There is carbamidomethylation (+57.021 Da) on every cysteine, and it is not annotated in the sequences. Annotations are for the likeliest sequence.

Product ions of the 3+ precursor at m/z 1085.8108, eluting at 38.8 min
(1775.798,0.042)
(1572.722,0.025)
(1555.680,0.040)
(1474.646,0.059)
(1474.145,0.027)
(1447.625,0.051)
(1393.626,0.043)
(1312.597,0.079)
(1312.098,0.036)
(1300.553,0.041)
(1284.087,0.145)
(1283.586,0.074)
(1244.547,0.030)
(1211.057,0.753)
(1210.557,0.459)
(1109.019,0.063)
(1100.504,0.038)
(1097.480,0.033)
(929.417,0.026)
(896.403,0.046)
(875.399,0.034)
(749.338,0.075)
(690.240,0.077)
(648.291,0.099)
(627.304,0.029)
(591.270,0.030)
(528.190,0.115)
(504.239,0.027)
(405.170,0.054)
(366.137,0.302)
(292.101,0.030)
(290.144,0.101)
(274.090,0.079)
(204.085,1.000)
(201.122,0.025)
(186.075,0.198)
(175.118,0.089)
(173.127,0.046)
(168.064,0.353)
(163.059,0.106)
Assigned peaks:
* 175.118 = y1
* 290.144 = y2
* 405.170 = y3
* 504.239 = y4
* 591.270 = y5
* 648.291 = y6
* 749.338 = y7
* 896.403 = y8
* 1097.480 = y10
* 1244.547 = y11
* 1572.722 = y14
* 201.122 = b2
* 1555.680 = y14-NH3
* 627.304 = b8-H2O
* 173.127 = a2
* 168.064 = ox HexNAc-2H2O
* 186.075 = ox HexNAc-H2O
* 204.085 = ox HexNAc
* 366.137 = ox HexHexNAc
* 528.190 = ox Hex2HexNAc
* 1109.019 = Y0^2+
* 1210.557 = Y1^2+
* 1283.586 = Y1+Fuc^2+
* 1312.098 = Y2^2+
* 1474.145 = Y4^2+
* 1211.057 = Y1^2+ isotope
* 1284.087 = Y1+Fuc^2+ isotope
* 1312.597 = Y2^2+ isotope
* 1474.646 = Y4^2+ isotope
First choice: SLGSGGSVSQLFSNFTGSVDDR plus an N-glycan near 1038 Da; its composition is open (strong)

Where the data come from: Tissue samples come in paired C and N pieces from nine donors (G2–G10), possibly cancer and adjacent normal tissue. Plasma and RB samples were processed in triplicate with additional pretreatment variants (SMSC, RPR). enzyme=trypsin. The spectra were recorded with HCD fragmentation.